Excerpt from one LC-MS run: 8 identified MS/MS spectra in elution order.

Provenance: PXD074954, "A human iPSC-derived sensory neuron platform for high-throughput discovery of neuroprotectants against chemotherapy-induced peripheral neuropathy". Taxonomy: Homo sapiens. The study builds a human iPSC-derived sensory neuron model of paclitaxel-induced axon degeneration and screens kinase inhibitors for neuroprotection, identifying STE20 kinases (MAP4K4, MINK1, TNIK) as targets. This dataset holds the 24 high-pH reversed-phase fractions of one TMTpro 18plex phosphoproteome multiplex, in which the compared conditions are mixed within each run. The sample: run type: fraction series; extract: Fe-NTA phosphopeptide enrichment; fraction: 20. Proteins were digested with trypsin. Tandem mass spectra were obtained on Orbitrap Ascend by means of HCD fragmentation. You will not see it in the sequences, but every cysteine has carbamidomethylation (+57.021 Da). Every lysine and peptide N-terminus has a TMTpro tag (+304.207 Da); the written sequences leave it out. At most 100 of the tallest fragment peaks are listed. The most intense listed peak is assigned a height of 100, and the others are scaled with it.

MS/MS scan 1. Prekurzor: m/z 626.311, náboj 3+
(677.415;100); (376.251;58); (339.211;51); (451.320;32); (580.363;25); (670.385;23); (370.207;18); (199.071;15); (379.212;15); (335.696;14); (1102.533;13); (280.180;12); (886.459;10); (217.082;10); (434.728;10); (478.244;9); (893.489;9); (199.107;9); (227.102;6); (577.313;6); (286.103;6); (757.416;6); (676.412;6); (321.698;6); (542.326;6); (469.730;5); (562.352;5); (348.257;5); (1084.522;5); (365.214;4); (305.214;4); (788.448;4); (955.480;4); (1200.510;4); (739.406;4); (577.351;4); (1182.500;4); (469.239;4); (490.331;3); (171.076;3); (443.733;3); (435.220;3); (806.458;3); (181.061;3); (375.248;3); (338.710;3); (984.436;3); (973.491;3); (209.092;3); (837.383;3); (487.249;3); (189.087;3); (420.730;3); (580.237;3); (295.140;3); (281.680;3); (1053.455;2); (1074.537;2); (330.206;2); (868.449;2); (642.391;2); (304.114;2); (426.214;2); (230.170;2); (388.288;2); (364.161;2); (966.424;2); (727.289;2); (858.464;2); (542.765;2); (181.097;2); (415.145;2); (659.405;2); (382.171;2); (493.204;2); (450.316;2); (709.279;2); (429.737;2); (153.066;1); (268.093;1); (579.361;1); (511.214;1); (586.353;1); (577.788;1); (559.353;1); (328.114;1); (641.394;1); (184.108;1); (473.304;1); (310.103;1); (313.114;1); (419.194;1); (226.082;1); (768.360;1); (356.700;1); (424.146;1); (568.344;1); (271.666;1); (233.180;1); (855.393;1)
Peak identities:
* 451.320 = y1 +K
* 580.363 = y2 +E
* 677.415 = y3 +P
* 339.211 = y3++
* 806.458 = y4 +E
* 893.489 = y5 +S
* 376.251 = b1 +A
* 473.304 = b2 +P
* 768.360 = b4 +S(ph)Q
* 855.393 = b5 +S
* 984.436 = b6 +E
* 1200.510 = b8 +SE
* 562.352 = y2-H2O
* 281.680 = y2-H2O++
* 659.405 = y3-H2O
* 330.206 = y3-H2O++
* 788.448 = y4-H2O
* 542.326 = b3-H3PO4
* 670.385 = b4-H3PO4
* 757.416 = b5-H3PO4
* 837.383 = b5-H2O
* 886.459 = b6-H3PO4
* 966.424 = b6-H2O
* 973.491 = b7-H3PO4
* 1053.455 = b7-H2O
* 1102.533 = b8-H3PO4
* 1182.500 = b8-H2O
* 348.257 = a1
* 189.087 = int SE-CO
* 199.071 = int SE-H2O
* 199.107 = int EP-CO
* 209.092 = int EP-H2O
* 217.082 = int SE
* 227.102 = int EP
* 286.103 = int SES-H2O
* 304.114 = int SES
* 305.214 = tag ion
Leading candidate: APS(ph)QSESEPEK, probability 99%
Matched intensity: 67%
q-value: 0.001

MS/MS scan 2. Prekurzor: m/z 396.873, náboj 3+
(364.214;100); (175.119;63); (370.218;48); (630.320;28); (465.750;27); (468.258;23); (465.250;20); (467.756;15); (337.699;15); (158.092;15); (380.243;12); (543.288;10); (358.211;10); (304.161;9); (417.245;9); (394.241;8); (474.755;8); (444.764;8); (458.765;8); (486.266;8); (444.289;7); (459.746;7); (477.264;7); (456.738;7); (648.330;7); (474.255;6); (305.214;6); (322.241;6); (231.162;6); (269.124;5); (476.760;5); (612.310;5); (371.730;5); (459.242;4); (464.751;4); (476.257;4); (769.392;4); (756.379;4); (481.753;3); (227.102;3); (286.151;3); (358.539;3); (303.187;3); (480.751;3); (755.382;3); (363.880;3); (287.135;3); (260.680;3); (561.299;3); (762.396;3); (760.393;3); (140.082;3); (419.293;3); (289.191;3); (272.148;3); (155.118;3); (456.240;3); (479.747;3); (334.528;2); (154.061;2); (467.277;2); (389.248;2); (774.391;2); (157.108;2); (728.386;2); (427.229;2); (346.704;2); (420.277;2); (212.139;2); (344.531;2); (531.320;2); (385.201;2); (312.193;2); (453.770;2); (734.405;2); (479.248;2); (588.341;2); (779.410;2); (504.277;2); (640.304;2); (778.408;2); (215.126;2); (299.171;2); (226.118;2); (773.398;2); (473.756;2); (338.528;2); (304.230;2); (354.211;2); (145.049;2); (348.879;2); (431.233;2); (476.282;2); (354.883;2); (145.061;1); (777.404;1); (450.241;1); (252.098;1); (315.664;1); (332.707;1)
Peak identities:
* 175.119 = y1 +R
* 304.161 = y2 +E
* 417.245 = y3 +L
* 231.162 = b1++ +R
* 303.187 = b3++ +SG
* 157.108 = y1-H2O
* 158.092 = y1-NH3
* 286.151 = y2-H2O
* 287.135 = y2-NH3
* 486.266 = y4-H3PO4
* 543.288 = y5-H3PO4
* 272.148 = y5-H3PO4++
* 630.320 = y6-H3PO4
* 315.664 = y6-H3PO4++
* 531.320 = b2-NH3
* 588.341 = b3-NH3
* 337.699 = b4-H3PO4++
* 394.241 = b5-H3PO4++
* 458.765 = b6-H3PO4++
* 364.214 = precursor-H3PO4+++
* 145.061 = int SG
* 305.214 = tag ion
Leading candidate: RSGS(ph)LER, probability 95%
Matched intensity: 45%

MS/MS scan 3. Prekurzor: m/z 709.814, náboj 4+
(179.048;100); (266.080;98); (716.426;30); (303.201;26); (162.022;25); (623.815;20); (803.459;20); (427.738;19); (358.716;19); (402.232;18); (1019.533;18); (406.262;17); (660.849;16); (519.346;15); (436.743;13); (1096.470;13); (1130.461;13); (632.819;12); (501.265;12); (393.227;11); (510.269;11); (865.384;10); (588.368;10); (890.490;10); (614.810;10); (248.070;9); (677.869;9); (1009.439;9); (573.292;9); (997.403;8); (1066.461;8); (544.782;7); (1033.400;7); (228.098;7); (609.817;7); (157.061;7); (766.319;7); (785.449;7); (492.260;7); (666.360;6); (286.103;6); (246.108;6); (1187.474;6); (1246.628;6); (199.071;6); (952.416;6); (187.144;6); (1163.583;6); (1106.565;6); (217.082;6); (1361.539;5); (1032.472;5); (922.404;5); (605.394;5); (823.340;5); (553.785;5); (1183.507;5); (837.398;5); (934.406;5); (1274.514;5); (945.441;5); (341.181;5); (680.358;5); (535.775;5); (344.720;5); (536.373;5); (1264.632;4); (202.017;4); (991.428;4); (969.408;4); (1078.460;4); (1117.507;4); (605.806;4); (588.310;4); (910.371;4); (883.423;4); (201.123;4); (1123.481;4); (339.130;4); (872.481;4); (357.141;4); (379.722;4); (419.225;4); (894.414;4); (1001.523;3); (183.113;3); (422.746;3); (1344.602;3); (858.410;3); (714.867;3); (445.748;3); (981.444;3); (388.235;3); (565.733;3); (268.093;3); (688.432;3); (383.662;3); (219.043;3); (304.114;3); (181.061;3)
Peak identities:
* 179.048 = y1 +C
* 266.080 = y2 +S
* 1033.400 = y9
* 1130.461 = y10 +P
* 565.733 = y10++
* 1187.474 = y11 +G
* 1274.514 = y12 +S
* 1361.539 = y13 +S
* 406.262 = b1 +T
* 519.346 = b2 +L
* 1117.507 = b7
* 248.070 = y2-H2O
* 969.408 = y9-CH4SO
* 1066.461 = y10-CH4SO
* 1123.481 = y11-CH4SO
* 588.368 = b3-H3PO4
* 716.426 = b4-H3PO4
* 803.459 = b5-H3PO4
* 883.423 = b5-H2O
* 890.490 = b6-H3PO4
* 1019.533 = b7-H3PO4
* 1106.565 = b8-H3PO4
* 1163.583 = b9-H3PO4
* 1264.632 = b10-H3PO4
* 1344.602 = b10-H2O
* 183.113 = int LS-H2O
* 199.071 = int SE-H2O
* 201.123 = int LS
* 217.082 = int SE
* 228.098 = int SGT-H2O
* 246.108 = int SGT
* 286.103 = int SSE-H2O
* 304.114 = int SSE
Leading candidate: TLS(ph)QSSESGTLSSGPPGHTM(ox)EVSC, probability 98%
Matched intensity: 48%
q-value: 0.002

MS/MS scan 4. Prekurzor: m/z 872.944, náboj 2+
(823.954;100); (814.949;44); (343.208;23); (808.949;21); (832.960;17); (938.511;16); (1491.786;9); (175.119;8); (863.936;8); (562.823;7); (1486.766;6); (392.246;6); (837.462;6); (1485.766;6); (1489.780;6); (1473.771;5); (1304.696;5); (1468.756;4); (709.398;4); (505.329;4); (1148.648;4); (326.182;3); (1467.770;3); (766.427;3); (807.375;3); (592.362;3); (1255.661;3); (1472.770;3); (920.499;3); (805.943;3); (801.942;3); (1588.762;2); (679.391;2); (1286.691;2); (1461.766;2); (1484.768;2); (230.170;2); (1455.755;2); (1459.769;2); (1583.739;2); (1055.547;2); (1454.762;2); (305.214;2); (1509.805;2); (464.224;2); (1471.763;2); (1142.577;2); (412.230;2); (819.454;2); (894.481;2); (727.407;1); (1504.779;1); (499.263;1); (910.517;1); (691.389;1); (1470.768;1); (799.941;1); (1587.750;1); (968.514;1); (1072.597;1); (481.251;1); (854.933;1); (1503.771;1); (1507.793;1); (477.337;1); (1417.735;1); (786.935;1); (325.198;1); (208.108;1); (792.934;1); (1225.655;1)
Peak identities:
* 175.119 = y1 +R
* 343.208 = y3 +PA
* 807.375 = y7
* 392.246 = b1 +S
* 505.329 = b2 +L
* 592.362 = b3 +S
* 679.391 = b4 +S
* 766.427 = b5 +S
* 837.462 = b6 +A
* 938.511 = b7 +T
* 1148.648 = b9 +PL
* 325.198 = y3-H2O
* 326.182 = y3-NH3
* 412.230 = y4-H3PO4
* 499.263 = y5-H3PO4
* 709.398 = y7-H3PO4
* 968.514 = y10-H3PO4
* 1055.547 = y11-H3PO4
* 1142.577 = y12-H3PO4
* 1255.661 = y13-H3PO4
* 819.454 = b6-H2O
* 920.499 = b7-H2O
* 1304.696 = b11-H3PO4
* 477.337 = a2
* 910.517 = a7
* 823.954 = precursor-H3PO4++
* 863.936 = precursor-H2O++
* 305.214 = tag ion
Leading candidate: SLSSSATPLSS(ph)PAR, probability 95%
Matched intensity: 55%

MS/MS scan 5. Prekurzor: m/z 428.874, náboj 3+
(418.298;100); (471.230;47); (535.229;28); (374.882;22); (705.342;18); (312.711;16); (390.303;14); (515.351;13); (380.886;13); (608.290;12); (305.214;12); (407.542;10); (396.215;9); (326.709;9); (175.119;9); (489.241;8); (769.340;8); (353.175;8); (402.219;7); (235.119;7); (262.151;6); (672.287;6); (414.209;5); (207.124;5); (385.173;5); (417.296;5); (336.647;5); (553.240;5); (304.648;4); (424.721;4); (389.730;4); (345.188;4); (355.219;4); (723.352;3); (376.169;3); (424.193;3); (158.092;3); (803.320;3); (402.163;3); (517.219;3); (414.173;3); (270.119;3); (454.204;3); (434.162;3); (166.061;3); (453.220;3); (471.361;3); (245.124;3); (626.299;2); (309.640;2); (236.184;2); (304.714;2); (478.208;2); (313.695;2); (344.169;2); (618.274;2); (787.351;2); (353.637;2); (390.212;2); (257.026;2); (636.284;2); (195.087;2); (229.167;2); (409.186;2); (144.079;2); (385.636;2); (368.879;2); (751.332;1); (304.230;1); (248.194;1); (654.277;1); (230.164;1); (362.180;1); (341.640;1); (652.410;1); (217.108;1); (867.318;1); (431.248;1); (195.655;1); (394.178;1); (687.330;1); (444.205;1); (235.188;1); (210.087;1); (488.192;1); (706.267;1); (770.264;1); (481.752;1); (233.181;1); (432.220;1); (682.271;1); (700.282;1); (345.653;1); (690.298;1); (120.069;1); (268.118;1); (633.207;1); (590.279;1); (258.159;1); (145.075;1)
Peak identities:
* 175.119 = y1 +R
* 262.151 = y2 +S
* 409.186 = y3 +M(ox)
* 633.207 = y5 +GS(ph)
* 770.264 = y6 +H
* 385.636 = y6++
* 867.318 = y7 +P
* 434.162 = y7++
* 418.298 = b1 +L
* 515.351 = b2 +P
* 652.410 = b3 +H
* 326.709 = b3++
* 355.219 = b4++ +G
* 158.092 = y1-NH3
* 245.124 = y2-NH3
* 345.188 = y3-CH4SO
* 478.208 = y4-H3PO4
* 535.229 = y5-H3PO4
* 268.118 = y5-H3PO4++
* 672.287 = y6-H3PO4
* 706.267 = y6-CH4SO
* 336.647 = y6-H3PO4++
* 353.637 = y6-CH4SO++
* 769.340 = y7-H3PO4
* 803.320 = y7-CH4SO
* 385.173 = y7-H3PO4++
* 402.163 = y7-CH4SO++
* 389.730 = b5-H3PO4++
* 390.303 = a1
* 396.215 = precursor-H3PO4+++
* 407.542 = precursor-CH4SO+++
* 195.087 = int HG
* 207.124 = int PH-CO
* 235.119 = int PH
* 305.214 = tag ion
Leading candidate: LPHGS(ph)M(ox)SR, probability 99%
Matched intensity: 52%
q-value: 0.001

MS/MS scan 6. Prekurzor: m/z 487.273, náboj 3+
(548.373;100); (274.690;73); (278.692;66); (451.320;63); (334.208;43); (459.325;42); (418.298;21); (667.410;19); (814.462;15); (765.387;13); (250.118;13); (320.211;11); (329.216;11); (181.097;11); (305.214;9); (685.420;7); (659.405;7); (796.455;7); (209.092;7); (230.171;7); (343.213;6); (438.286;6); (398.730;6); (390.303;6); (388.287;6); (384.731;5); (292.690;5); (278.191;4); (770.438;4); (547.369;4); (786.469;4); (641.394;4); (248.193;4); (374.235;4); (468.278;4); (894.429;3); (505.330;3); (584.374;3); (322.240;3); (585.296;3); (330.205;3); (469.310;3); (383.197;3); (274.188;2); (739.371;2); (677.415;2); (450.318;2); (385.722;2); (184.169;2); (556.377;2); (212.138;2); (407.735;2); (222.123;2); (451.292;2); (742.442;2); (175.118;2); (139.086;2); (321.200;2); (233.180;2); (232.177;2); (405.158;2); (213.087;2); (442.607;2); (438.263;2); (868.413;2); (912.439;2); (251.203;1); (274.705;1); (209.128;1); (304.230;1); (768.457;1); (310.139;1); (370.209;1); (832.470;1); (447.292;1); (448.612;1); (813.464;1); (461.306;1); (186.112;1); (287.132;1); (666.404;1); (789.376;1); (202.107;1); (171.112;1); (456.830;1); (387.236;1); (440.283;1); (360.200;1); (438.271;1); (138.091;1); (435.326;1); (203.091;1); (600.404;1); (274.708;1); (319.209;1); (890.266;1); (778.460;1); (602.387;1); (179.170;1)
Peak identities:
* 451.320 = y1 +K
* 548.373 = y2 +P
* 274.690 = y2++
* 677.415 = y3 +E
* 778.460 = y4 +T
* 438.263 = y5++ +P
* 418.298 = b1 +L
* 585.296 = b2 +S(ph)
* 912.439 = b5 +PTE
* 659.405 = y3-H2O
* 330.205 = y3-H2O++
* 584.374 = b3-H3PO4
* 685.420 = b4-H3PO4
* 765.387 = b4-H2O
* 814.462 = b5-H3PO4
* 894.429 = b5-H2O
* 390.303 = a1
* 305.214 = tag ion
Leading candidate: LS(ph)PTEPK, probability 99%
Matched intensity: 46%
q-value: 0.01

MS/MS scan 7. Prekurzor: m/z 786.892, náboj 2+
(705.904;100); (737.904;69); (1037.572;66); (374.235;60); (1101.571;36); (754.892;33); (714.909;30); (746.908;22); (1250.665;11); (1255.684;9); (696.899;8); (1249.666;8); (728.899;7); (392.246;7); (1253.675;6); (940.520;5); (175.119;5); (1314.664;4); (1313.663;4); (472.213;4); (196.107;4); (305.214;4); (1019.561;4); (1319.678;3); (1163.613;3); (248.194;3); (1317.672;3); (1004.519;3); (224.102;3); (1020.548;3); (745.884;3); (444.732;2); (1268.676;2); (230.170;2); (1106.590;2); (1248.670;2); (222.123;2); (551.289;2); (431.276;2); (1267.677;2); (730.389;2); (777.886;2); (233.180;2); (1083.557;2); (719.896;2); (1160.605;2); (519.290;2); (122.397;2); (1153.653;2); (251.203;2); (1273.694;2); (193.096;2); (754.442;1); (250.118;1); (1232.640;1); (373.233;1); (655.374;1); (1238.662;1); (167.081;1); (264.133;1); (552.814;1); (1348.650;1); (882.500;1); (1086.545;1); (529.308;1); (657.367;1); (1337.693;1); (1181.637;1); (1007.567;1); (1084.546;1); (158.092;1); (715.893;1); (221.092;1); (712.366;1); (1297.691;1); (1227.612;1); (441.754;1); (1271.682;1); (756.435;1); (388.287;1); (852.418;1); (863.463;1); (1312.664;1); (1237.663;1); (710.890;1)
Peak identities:
* 175.119 = y1 +R
* 1004.519 = y9
* 1101.571 = y10 +P
* 551.289 = y10++
* 472.213 = b1 +S(ph)
* 852.418 = b5
* 158.092 = y1-NH3
* 529.308 = y5-CH4SO
* 657.367 = y6-CH4SO
* 756.435 = y7-CH4SO
* 940.520 = y9-CH4SO
* 1037.572 = y10-CH4SO
* 1083.557 = y10-H2O
* 1084.546 = y10-NH3
* 519.290 = y10-CH4SO++
* 655.374 = b4-H3PO4
* 754.442 = b5-H3PO4
* 882.500 = b6-H3PO4
* 1153.653 = b9-H3PO4
* 737.904 = precursor-H3PO4++
* 754.892 = precursor-CH4SO++
* 777.886 = precursor-H2O++
* 305.214 = tag ion
Leading candidate: S(ph)PPSVQSLAM(ox)R, probability 99%
Matched intensity: 40%
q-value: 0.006

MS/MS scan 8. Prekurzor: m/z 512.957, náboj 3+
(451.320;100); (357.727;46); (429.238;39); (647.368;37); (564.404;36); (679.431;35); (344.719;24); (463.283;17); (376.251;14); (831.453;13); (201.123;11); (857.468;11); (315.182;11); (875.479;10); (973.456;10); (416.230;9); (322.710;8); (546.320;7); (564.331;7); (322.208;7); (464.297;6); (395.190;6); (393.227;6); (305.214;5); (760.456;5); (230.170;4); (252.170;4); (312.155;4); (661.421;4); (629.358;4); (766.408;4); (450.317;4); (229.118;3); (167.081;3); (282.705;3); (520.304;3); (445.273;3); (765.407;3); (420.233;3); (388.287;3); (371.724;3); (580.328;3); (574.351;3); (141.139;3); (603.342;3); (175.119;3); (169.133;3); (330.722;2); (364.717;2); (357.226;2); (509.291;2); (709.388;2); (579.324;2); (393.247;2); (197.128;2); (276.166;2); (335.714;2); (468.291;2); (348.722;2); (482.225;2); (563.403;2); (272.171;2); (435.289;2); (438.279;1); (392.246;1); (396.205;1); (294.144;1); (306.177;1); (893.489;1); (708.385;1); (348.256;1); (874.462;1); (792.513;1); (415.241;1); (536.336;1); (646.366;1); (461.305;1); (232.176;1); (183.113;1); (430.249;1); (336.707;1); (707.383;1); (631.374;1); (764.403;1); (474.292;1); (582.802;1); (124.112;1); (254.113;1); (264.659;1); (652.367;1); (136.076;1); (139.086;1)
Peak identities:
* 451.320 = y1 +K
* 564.404 = y2 +I
* 282.705 = y2++
* 679.431 = y3 +D
* 792.513 = y4 +L
* 376.251 = b1 +A
* 463.283 = b2 +S
* 564.331 = b3 +T
* 973.456 = b6 +T(ph)LD
* 661.421 = y3-H2O
* 438.279 = y5-H3PO4++
* 445.273 = b2-H2O
* 546.320 = b3-H2O
* 647.368 = b4-H3PO4
* 760.456 = b5-H3PO4
* 875.479 = b6-H3PO4
* 348.256 = a1
* 435.289 = a2
* 536.336 = a3
* 201.123 = int LD-CO
* 229.118 = int LD
* 305.214 = tag ion
Leading candidate: ASTT(ph)LDIK, probability 98%
Matched intensity: 51%
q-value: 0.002